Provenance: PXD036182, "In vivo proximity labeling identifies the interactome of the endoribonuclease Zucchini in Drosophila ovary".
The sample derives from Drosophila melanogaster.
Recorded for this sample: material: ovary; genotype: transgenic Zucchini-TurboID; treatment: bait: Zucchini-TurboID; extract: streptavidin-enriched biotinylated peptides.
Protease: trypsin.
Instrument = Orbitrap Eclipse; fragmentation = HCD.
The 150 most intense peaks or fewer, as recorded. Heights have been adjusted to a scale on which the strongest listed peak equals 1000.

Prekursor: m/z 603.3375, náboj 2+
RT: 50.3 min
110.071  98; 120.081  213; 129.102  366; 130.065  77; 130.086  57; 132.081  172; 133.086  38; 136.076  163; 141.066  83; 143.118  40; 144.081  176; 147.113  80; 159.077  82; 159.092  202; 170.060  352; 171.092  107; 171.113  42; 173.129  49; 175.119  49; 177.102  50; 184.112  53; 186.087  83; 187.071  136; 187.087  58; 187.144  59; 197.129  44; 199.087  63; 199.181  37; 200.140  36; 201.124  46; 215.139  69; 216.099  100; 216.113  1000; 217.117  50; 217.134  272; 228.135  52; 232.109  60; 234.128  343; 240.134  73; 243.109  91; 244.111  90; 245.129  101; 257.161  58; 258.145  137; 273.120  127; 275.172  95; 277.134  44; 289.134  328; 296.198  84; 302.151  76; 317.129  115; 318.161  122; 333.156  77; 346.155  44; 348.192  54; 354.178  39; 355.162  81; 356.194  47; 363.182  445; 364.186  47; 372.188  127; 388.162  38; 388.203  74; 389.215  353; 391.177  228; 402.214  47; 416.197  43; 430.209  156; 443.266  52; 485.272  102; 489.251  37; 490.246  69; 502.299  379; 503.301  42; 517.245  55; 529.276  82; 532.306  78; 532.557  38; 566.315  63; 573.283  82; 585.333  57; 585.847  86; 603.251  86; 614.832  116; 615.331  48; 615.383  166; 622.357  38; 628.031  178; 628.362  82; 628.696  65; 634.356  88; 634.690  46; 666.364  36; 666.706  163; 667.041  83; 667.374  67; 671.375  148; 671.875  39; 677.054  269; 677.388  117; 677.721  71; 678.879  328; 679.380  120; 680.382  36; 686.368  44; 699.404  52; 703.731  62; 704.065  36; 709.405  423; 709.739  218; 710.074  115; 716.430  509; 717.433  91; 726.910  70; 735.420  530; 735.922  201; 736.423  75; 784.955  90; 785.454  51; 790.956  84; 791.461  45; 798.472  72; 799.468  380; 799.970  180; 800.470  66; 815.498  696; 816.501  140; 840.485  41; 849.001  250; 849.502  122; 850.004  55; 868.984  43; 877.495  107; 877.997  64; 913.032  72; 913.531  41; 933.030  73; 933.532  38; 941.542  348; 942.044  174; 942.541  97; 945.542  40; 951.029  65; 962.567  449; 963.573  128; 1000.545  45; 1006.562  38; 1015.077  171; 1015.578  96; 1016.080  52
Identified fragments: y1 +K = 147.113; y2 +Q = 275.172; y3 +N = 389.215; y4 +L = 502.299; y5 +I = 615.383; y6 +T = 716.430; y7 +V = 815.498; y8 +F = 962.567; b2 +(+57.02)-WF = 391.177; b3 +V = 490.246; y1-H2O = 129.102; y1-NH3 = 130.086; y2-H2O = 257.161; y2-NH3 = 258.145; y3-NH3 = 372.188; y4-NH3 = 485.272; y6-NH3 = 699.404; y7-NH3 = 798.472; y8-NH3 = 945.542; b4-H2O = 573.283; b5-H2O = 686.368; a1 = 216.113; a2 = 363.182; internal FVT = 348.192; internal LNQ = 356.194; immonium F = 120.081; immonium W = 159.092; a1 M+1 = 217.117; a2 M+1 = 364.186; y4 M+1 = 503.301; y6 M+1 = 717.433; y7 M+1 = 816.501; y8 M+1 = 963.573
Leading candidate: (+57.02)-WFVTILNQK (85%)
Formula: C58H88N14O14 | Calculated monoisotopic mass: 1204.6604 Da | Precursor mass error: +0.0 ppm | Explained intensity: 35% | Cleavages seen: 8 of 8 | Source protein: Elongation factor 1-gamma (eEF1gamma, Q9NJH0) | Protein positions: 186-194 | Order not fixed by the main ion series: none